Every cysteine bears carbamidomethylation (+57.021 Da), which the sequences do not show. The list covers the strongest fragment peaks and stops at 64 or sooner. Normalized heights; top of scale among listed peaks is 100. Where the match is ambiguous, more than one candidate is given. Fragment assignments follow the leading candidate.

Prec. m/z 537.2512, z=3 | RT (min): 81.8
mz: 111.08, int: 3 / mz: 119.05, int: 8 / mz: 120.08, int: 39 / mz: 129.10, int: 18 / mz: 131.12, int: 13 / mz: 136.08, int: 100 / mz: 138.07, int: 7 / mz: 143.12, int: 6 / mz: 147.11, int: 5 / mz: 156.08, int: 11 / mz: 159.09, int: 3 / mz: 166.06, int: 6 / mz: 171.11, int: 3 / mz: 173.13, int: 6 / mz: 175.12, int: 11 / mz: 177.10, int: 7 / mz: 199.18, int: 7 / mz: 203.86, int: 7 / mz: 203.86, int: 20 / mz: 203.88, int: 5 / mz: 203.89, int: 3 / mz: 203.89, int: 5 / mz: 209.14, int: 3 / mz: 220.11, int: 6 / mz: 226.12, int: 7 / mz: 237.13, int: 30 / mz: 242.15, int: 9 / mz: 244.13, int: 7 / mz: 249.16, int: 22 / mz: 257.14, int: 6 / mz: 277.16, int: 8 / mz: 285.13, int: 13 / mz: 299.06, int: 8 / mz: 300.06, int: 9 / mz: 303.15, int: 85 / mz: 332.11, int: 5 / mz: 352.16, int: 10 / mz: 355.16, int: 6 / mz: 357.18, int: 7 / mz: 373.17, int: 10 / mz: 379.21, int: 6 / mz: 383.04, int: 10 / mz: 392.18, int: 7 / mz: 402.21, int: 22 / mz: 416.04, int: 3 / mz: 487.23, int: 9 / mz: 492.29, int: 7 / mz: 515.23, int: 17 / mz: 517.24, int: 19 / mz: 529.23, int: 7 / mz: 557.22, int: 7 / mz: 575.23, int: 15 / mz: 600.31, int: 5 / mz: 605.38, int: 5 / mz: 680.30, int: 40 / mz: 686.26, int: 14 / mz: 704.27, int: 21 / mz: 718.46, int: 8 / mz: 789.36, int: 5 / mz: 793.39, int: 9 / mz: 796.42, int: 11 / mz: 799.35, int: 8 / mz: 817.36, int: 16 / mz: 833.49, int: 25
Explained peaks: 303.15 y2, 402.21 y3, 517.24 y4, 680.30 y5, 793.39 y6, 244.13 b2, 373.17 b3, 575.23 b5, 704.27 b6, 817.36 b7, 285.13 y2-H2O, 226.12 b2-H2O, 355.16 b3-H2O, 557.22 b5-H2O, 686.26 b6-H2O, 799.35 b7-H2O, 789.36 a7, 209.14 VH-CO internal, 237.13 VH internal, 249.16 LY-CO internal, 277.16 LY internal, 332.11 ESD internal, 352.16 DVH internal, 392.18 LYD internal, 515.23 YDVH internal, 120.08 imm F, 136.08 imm Y
First choice: DKESDELLYDVHF - secure, 99%
Molecular formula: C72H104N16O26
Calculated monoisotopic mass: 1608.7308 Da
Intensity explained: 64%
Measured neutral mass: 1608.732 Da

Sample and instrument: Digestion: trypsin. The instrument was Q Exactive.